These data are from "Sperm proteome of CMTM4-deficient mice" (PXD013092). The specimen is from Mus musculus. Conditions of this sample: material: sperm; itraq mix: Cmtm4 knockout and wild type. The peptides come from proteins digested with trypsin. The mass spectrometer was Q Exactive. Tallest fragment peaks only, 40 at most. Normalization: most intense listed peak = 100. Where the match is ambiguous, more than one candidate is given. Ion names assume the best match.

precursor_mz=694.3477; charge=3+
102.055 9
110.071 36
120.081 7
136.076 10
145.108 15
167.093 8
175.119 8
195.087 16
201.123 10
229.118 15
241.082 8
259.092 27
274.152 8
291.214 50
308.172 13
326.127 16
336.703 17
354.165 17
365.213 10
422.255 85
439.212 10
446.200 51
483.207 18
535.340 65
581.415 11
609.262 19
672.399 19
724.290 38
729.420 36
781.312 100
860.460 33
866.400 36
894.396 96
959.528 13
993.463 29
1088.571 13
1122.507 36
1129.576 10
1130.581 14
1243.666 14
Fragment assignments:
291.214 → y(1)
422.255 → y(2)
535.340 → y(3)
672.399 → y(4)
336.703 → y(4)++
729.420 → y(5)
365.213 → y(5)++
860.460 → y(6)
959.528 → y(7)
1088.571 → y(8)
274.152 → b(1)
446.200 → b(3)
609.262 → b(4)
724.290 → b(5)
781.312 → b(6)
894.396 → b(7)
993.463 → b(8)
1122.507 → b(9)
866.400 → a(7)
167.093 → GH-CO internal
195.087 → GH internal
201.123 → VE-CO internal
229.118 → VE internal
308.172 → GHL internal
326.127 → MGH internal
439.212 → MGHL internal
102.055 → Imm-E
110.071 → Imm-H
136.076 → Imm-Y
145.108 → cleaved tag
Ranking:
  (itraq4)-EGDYDGLVEVMGHLMK(itraq4) (confidence 0.99)
Formula: C85[13C]6H145N21[15N]2O28S2
Calculated monoisotopic mass: 2080.0213 Da
Error: -0.0 ppm
Matched intensity: 87%
Taxon: Mus musculus
Precursor neutral mass: 2080.021 Da
Residues whose order the peaks leave open: G2-D3